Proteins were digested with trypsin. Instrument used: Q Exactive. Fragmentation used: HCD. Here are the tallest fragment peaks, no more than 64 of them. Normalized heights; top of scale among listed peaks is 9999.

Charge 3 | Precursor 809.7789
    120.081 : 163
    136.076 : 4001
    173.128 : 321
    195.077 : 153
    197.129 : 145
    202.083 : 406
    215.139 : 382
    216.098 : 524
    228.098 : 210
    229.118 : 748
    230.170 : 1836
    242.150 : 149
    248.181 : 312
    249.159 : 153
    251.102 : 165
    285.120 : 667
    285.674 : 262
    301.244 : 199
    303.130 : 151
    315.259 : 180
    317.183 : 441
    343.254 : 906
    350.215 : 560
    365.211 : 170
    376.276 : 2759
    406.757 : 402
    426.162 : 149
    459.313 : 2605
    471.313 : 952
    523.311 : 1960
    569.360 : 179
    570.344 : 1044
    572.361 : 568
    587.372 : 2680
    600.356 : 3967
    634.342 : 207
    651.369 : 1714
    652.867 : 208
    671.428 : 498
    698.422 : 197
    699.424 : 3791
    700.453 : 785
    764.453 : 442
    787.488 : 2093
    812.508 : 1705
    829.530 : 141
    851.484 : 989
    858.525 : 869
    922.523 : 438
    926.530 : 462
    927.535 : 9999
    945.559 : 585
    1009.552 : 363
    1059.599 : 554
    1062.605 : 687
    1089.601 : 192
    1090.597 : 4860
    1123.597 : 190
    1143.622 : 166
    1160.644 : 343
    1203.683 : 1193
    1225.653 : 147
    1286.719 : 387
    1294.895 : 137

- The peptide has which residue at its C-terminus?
  Residue: lysine (K).

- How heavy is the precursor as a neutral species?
  2426.315 Da, from (m/z − 1.00728) × 3.

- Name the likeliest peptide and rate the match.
  [TMT6plex]-LQEVLDYLTNSASLQM[Oxidation]K[TMT6plex]
ID confidence: 0.99

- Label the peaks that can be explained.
  927.535 b(6) | 1090.597 b(7) | 136.076 imm Y | 600.356 b(3) | 699.424 b(4) | 376.276 y(1) | 587.372 y(3)-CH4SO | 459.313 y(2)-CH4SO | 787.488 y(5)-CH4SO | 523.311 y(2) | 230.170 whole tag | 651.369 y(3) | 812.508 b(5) | 1203.683 b(8) | 851.484 y(5) | 471.313 b(2) | 343.254 b(1) | 858.525 y(6)-CH4SO | 700.453 y(4)-CH4SO | 229.118 internal EV | 1062.605 a(7) | 285.120 internal TNS-H2O | 945.559 y(7)-CH4SO | 572.361 a(3) | 1059.599 y(8)-CH4SO | 216.098 internal TN | 671.428 a(4) | 764.453 y(4) | 922.523 y(6) | 202.083 internal NS | 1286.719 b(9)-H2O | 215.139 internal LT | 1009.552 y(7) | 1160.644 y(9)-CH4SO | 634.342 y(3)-NH3 | 1123.597 y(8) | 315.259 a(1) | 303.130 internal TNS | 242.150 internal LQ | 197.129 internal LT-H2O

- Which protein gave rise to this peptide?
  NEDD8-activating enzyme E1 catalytic subunit (UBA3, Q8TBC4), residues 382 to 398.